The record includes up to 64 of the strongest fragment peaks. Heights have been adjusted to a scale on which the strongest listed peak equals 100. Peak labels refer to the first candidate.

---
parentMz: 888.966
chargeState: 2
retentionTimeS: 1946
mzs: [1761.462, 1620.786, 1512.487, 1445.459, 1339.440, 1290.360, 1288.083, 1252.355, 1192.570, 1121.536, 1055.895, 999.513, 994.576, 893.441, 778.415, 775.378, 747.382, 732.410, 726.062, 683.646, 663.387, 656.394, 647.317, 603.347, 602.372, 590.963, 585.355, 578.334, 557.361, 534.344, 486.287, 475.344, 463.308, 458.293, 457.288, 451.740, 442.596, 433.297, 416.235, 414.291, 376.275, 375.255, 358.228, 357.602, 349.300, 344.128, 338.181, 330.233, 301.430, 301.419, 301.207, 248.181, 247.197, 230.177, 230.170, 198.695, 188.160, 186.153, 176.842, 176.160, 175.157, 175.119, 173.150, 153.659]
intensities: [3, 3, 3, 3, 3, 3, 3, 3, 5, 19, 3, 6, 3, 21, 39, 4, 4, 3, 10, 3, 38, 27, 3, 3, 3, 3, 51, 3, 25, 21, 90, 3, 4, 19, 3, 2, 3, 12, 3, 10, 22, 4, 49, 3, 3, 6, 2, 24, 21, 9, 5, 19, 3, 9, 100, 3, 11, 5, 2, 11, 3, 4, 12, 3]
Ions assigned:
376.275	y1
433.297	y2
534.344	y3
663.387	y4
778.415	y5
893.441	y6
1121.536	y8
1192.570	y9
358.228	b1
486.287	b2
585.355	b3
656.394	b4
999.513	b7
330.233	a1
458.293	a2
557.361	a3
344.128	internal PMD
230.170	intact tag
Proposed sequence: (+229.16)-QQVAPMDDETGK(+229.16) 0.99
PTMs: a TMT 6/10/11-plex tag on the N-terminus and a TMT 6/10/11-plex tag on K12; Molecular formula: C69[13C]8H127N17[15N]2O26S; Intensity explained: 72%; Cleavages seen: 10 of 11; Organism: Mus musculus; Neutral mass: 1775.917 Da; Stretches of unproven order: P5-M6

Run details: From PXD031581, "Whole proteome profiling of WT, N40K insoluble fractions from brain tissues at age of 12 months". The sample was sourced from Mus musculus. Proteolysis was carried out with trypsin. How were the spectra acquired? On Q Exactive HF, using HCD.